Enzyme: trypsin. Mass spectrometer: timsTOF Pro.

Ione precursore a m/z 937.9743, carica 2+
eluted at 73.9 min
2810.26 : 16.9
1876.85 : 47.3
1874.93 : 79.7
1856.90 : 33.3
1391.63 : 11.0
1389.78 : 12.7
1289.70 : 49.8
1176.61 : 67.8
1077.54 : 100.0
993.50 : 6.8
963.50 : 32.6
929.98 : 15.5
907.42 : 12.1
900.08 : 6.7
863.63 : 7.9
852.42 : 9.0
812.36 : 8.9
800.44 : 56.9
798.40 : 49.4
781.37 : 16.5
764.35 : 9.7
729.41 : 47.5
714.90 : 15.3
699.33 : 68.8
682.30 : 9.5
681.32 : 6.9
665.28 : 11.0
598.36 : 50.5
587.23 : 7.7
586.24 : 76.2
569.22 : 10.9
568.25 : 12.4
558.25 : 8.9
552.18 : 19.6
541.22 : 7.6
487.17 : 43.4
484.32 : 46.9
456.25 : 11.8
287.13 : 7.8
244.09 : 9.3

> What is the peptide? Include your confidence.
NENEVLVNYAMNPIVR (confidence 0.99)

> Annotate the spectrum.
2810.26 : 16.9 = unassigned
1876.85 : 47.3 = unassigned
1874.93 : 79.7 = p
1856.90 : 33.3 = unassigned
1391.63 : 11.0 = b_12
1389.78 : 12.7 = unassigned
1289.70 : 49.8 = y_11
1176.61 : 67.8 = y_10
1077.54 : 100.0 = y_9
993.50 : 6.8 = unassigned
963.50 : 32.6 = y_8
929.98 : 15.5 = unassigned
907.42 : 12.1 = unassigned
900.08 : 6.7 = unassigned
863.63 : 7.9 = unassigned
852.42 : 9.0 = unassigned
812.36 : 8.9 = unassigned
800.44 : 56.9 = y_7
798.40 : 49.4 = b_7
781.37 : 16.5 = b_7-17
764.35 : 9.7 = unassigned
729.41 : 47.5 = y_6
714.90 : 15.3 = unassigned
699.33 : 68.8 = b_6
682.30 : 9.5 = b_6-17
681.32 : 6.9 = b_6-18
665.28 : 11.0 = unassigned
598.36 : 50.5 = y_5
587.23 : 7.7 = unassigned
586.24 : 76.2 = b_5
569.22 : 10.9 = b_5-17
568.25 : 12.4 = unassigned
558.25 : 8.9 = a_5
552.18 : 19.6 = unassigned
541.22 : 7.6 = unassigned
487.17 : 43.4 = b_4
484.32 : 46.9 = y_4
456.25 : 11.8 = unassigned
287.13 : 7.8 = unassigned
244.09 : 9.3 = b_2